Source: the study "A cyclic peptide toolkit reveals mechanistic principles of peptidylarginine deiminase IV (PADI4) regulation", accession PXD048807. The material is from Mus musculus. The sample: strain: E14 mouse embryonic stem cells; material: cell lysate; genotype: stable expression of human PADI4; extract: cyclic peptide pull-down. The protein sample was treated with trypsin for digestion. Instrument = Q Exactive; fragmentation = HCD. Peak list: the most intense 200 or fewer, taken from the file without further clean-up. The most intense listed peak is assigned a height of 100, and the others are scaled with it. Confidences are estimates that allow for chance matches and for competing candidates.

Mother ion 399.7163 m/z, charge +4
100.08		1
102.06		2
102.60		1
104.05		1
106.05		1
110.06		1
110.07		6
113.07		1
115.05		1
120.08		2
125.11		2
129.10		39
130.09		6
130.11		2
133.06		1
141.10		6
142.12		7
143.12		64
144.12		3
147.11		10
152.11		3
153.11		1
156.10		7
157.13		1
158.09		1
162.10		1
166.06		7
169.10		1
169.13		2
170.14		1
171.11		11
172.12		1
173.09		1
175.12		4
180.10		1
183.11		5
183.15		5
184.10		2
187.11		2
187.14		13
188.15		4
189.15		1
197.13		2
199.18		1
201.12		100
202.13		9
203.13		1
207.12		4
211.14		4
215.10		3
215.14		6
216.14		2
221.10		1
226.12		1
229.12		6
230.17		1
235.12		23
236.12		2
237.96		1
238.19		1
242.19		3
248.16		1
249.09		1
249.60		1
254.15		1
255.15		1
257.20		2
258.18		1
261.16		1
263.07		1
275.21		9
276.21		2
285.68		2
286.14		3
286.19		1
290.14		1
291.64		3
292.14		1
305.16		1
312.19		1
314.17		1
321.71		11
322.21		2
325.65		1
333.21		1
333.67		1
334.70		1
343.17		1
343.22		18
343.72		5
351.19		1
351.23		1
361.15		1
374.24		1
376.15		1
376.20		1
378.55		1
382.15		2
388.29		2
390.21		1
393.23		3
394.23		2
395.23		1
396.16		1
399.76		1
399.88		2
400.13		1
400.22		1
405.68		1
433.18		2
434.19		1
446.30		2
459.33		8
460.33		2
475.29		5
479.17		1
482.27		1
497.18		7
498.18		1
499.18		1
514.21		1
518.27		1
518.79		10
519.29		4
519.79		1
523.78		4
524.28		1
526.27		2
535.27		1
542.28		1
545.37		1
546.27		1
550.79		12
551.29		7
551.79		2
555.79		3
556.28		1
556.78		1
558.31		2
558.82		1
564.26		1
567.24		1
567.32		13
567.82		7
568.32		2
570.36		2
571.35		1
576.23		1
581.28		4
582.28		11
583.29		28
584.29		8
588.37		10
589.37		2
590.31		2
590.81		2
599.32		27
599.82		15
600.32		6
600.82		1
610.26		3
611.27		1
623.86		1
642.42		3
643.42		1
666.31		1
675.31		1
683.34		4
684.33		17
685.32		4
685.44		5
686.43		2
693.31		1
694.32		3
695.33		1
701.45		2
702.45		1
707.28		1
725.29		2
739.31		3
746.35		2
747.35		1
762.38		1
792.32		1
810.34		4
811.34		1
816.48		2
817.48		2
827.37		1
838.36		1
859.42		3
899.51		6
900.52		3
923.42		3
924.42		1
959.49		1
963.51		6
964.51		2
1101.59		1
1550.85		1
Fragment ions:
mz,ion
147.11,y1
275.21,y2
388.29,y3
459.33,y4
230.17,y4 2+
588.37,y5
701.45,y6
351.23,y6 2+
816.48,y7
963.51,y8
482.27,y8 2+
550.79,y9 2+
599.32,y10 2+
171.11,b2
286.14,b3
129.10,y1-H2O
130.09,y1-NH3
257.20,y2-H2O
258.18,y2-NH3
570.36,y5-H2O
285.68,y5-H2O 2+
899.51,y8-CH4SO
518.79,y9-CH4SO 2+
567.32,y10-CH4SO 2+
590.31,y10-H2O 2+
143.12,a2
314.17,IEA internal
376.15,M(ox)DI internal
382.15,PHM(ox) internal
400.13,HM(ox)D internal
497.18,PHM(ox)D internal
610.26,PHM(ox)DI internal
739.31,PHM(ox)DIE internal
102.06,imm. E
104.05,imm. M
110.07,imm. H
130.11,y1-H2O isotope
144.12,a2 isotope
172.12,b2 isotope
276.21,y2 isotope
286.19,y5-H2O 2+ isotope
460.33,y4 isotope
498.18,PHM(ox)D internal isotope
519.29,y9-CH4SO 2+ isotope
519.79,y9-CH4SO 2+ 2nd isotope
551.29,y9 2+ isotope
551.79,y9 2+ 2nd isotope
567.82,y10-CH4SO 2+ isotope
568.32,y10-CH4SO 2+ 2nd isotope
589.37,y5 isotope
590.81,y10-H2O 2+ isotope
599.82,y10 2+ isotope
600.32,y10 2+ 2nd isotope
600.82,y10 2+ 3rd isotope
611.27,PHM(ox)DI internal isotope
817.48,y7 isotope
900.52,y8-CH4SO isotope
964.51,y8 isotope
Ranked matches: {"AVDIPHM(ox)DIEALKK": "confident, 99%"}
Modifications: oxidation on M7
Explained intensity: 42%
Backbone bonds with an ion: 12 of 13
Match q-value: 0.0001
Protein: Large ribosomal subunit protein uL1 (Rpl10a, P53026)
Species: Mus musculus
Order not fixed by the main ion series: A1-V2